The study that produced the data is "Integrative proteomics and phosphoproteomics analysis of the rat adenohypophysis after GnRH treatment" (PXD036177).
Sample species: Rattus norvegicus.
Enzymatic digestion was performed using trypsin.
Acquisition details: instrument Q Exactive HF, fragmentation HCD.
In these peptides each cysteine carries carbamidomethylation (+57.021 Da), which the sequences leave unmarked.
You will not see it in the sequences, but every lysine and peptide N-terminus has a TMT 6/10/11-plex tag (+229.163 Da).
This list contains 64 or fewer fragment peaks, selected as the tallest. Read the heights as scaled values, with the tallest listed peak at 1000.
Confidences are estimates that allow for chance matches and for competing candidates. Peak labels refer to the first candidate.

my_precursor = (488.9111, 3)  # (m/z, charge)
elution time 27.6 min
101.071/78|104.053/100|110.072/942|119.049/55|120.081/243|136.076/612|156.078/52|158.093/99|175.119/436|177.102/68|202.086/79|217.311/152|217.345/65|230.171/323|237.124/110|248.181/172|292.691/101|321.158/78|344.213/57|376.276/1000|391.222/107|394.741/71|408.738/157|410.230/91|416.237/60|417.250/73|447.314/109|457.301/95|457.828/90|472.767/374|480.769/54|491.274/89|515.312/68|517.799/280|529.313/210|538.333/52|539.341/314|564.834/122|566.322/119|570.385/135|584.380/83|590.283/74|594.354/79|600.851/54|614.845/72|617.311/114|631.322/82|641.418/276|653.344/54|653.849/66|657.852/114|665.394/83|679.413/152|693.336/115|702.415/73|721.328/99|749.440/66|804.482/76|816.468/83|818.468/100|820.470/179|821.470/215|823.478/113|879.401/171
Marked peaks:
175.119  y1+
631.322  y5+
590.283  b3+
721.328  b4+
158.093  y1-NH3+
101.071  immonium Q
104.053  immonium M
230.171  whole tag
Best candidate: AECMLQQAER [90%]
Modifications: only the fixed ones
Formula: C56[13C]4H102N17[15N]O20S2
Calculated mass: 1463.7064 Da
Error: +3.5 ppm
Bonds covered: 4 of 9
Stretches of unproven order: A1-C3, Q6-E9